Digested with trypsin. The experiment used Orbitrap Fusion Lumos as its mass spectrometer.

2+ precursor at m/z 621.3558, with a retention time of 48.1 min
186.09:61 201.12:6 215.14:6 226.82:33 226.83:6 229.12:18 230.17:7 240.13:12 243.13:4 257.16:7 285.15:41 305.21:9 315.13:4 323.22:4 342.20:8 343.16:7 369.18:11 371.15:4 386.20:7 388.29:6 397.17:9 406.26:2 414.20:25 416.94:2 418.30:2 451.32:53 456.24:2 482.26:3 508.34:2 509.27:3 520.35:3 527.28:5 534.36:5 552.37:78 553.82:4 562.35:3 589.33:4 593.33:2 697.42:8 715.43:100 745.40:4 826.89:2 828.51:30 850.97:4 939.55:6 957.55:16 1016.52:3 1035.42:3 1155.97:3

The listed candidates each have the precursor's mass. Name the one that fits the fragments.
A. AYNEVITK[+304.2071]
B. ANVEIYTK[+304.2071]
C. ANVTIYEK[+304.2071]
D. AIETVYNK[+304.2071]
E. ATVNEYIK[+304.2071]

B, that is, ANVEIYTK[+304.2071]. Matched b and y ion counts: 2 for A, 9 for B, 5 for C, 1 for D and 2 for E.

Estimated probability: 99%
Fragment annotation: b2 (186.09); internal VE-28 (201.12); internal EI-28 (215.14); internal VE (229.12); internal EI (243.13); a3 (257.16); b3 (285.15); cleaved tag (305.21); internal VEI (342.20); internal NVE (343.16); a4 (386.20); b4-17 (397.17); b4 (414.20); y1 (451.32); internal NVEI (456.24); b5-18 (509.27); b5 (527.28); y2-18 (534.36); y2 (552.37); y3-18 (697.42); y3 (715.43); y4 (828.51); y5-18 (939.55); y5 (957.55)